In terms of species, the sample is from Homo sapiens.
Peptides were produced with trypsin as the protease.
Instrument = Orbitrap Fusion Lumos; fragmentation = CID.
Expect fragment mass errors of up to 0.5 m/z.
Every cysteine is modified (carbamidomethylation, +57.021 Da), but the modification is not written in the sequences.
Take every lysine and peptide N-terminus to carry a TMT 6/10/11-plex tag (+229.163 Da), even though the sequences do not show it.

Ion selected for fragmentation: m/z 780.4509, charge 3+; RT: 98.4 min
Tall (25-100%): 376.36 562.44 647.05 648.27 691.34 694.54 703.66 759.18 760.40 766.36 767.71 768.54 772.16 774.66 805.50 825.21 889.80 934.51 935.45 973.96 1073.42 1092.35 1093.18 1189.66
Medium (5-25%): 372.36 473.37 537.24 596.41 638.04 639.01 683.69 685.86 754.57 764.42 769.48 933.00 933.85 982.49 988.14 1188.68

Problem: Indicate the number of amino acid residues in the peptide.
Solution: Residue count: 14.

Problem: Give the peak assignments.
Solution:
ion	m/z
y1 +K	376.36
y3 +SV	562.44
y4 +E	691.34
y5 +N	805.50
y6 +E	934.51
b6++	596.41
b7++ +T	647.05
b8++ +I	703.66
b10++ +EN	825.21
b11++ +E	889.80
b12++ +S	933.00
b13++ +V	982.49
b7-H2O++	638.04
b8-H2O++	694.54
b9-H2O++	759.18
precursor-H2O+++	774.66

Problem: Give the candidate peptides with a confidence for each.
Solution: LKENTFTIENESVK [very strong]

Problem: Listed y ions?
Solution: y1, y3, y4, y5 and y6.

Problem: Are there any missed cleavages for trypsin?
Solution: Missed sites: 1, after K2.

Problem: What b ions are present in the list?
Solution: b6, b7, b8, b10, b11, b12 and b13.

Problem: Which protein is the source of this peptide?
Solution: Elongator complex protein 2 (ELP2, Q6IA86), residues 255 to 268.